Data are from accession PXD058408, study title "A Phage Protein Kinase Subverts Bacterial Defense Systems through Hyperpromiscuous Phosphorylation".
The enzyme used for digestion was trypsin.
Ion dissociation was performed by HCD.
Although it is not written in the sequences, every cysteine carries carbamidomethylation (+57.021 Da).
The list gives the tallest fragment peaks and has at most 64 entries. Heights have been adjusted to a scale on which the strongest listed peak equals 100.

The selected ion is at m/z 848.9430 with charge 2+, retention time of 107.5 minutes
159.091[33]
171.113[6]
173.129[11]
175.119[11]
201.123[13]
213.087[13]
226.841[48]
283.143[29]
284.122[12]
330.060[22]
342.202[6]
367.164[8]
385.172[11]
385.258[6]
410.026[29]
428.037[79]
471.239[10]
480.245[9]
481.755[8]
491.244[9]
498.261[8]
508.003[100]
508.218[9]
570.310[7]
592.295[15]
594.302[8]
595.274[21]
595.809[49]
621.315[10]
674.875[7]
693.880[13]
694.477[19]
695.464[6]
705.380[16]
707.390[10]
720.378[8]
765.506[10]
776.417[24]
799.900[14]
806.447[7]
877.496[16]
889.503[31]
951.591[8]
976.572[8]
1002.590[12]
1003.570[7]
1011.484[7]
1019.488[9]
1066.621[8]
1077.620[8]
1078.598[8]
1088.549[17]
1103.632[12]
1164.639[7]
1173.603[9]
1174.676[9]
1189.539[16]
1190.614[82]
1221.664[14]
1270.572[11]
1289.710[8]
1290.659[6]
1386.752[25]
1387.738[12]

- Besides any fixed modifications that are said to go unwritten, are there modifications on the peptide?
  No, there is none to report.

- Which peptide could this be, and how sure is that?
  YFPDATILALTTNEK (firm)

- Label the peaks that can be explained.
  889.503 y8, 283.143 a2, 1386.752 y13, 776.417 y7, 705.380 y6, 592.295 y5, 693.880 y13++, 1002.590 y9, 1103.632 y10, 1174.676 y11, 491.244 y4, 1289.710 y12